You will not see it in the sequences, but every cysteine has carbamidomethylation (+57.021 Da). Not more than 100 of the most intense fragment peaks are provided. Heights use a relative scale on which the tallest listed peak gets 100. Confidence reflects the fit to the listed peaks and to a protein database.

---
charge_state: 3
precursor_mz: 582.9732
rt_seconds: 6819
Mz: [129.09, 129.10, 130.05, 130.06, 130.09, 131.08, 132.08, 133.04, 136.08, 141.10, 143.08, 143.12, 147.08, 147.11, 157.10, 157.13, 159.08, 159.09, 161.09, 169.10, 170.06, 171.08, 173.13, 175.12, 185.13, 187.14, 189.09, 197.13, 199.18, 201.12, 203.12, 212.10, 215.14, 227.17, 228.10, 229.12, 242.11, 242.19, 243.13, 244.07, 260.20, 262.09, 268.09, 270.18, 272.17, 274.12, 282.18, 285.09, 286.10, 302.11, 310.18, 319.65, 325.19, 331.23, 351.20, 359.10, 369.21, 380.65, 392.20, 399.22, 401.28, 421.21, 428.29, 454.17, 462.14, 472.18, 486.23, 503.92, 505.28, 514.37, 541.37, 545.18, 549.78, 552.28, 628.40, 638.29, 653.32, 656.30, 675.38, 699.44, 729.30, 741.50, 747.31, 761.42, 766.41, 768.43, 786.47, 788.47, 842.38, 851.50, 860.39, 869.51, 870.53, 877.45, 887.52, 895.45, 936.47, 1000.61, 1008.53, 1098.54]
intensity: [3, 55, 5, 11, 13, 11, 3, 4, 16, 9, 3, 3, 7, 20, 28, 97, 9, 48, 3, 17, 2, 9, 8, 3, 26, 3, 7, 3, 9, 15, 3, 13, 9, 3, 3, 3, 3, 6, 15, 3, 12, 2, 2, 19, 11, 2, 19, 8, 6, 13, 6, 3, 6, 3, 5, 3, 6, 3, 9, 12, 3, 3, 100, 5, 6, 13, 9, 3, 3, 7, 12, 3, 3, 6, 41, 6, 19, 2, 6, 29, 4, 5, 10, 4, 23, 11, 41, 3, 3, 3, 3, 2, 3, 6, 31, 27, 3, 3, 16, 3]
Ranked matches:
1. AIWDCTLTSASLPAIK: very high, 99%
Modifications: only the fixed ones; Formula: C78H127N19O24S; Monoisotopic mass: 1745.9022 Da; Explained intensity: 63%; Backbone bonds with an ion: 12 of 15; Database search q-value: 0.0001; Protein match: Acid phosphatase (NEMVEDRAFT_v1g239170, A7RLP2); Location: 71-86; Taxon: Nematostella vectensis
Matched peaks: y1-H2O = 129.10, y1-NH3 = 130.09, int(SA-CO) = 131.08, Imm-C(cam) = 133.04, int(PA-CO) = 141.10, y1 = 147.11, a2 = 157.13, int(SA) = 159.08, Imm-W = 159.09, int(TS-CO) = 161.09, int(PA) = 169.10, int(TS-H2O) = 171.08, int(SL-CO) = 173.13, b2 = 185.13, int(TL-CO) = 187.14, int(TS) = 189.09, int(TL-H2O) = 197.13, int(SL) = 201.12, int(TL) = 215.14, y2-H2O = 242.19, int(CT-H2O) = 244.07, y2 = 260.20, int(CT) = 262.09, int(WD-CO) = 274.12, int(LPA) = 282.18, int(WD) = 302.11, y3 = 331.23, int(ASLP) = 369.21, y4 = 428.29, int(WDC) = 462.14, b4 = 486.23, y5 = 541.37, y6 = 628.40, y7 = 699.44, b6-H2O = 729.30, b6 = 747.31, y8 = 786.47, b7-H2O = 842.38, b7 = 860.39, y9-H2O = 869.51, y9 = 887.52, y10 = 1000.61

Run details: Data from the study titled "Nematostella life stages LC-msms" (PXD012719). The sample was prepared from Nematostella vectensis. The proteins had been digested by trypsin. These are HCD spectra acquired on Q Exactive.